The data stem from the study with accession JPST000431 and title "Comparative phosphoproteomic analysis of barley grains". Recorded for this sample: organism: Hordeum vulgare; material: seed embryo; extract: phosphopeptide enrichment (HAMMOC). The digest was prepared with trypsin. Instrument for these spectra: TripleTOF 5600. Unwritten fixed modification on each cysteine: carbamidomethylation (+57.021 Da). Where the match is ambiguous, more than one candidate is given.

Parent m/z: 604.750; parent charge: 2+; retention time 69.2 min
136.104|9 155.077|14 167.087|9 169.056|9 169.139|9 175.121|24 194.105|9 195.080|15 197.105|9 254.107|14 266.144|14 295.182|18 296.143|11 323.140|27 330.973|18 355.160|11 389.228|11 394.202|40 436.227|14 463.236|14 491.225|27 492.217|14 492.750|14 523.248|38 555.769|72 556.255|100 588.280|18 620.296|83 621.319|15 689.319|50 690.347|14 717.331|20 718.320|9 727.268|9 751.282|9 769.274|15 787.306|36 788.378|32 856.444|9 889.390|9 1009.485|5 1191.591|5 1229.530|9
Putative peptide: [-17.0265]-QGGPVS[+79.9663]PSSSSR 99%
Elemental formula: C45H74N15O22P | Cleavages seen: 7 of 11 | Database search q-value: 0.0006 | Precursor neutral mass: 1207.485 Da
Marked peaks:
- 175.121: y1
- 436.227: y4
- 523.248: y5
- 620.296: y6
- 787.306: y7
- 492.217: y9 2+
- 323.140: b4
- 689.319: y7-H3PO4
- 788.378: y8-H3PO4
- 491.225: b6-H3PO4
- 588.280: b7-H3PO4
- 555.769: parent-H3PO4 2+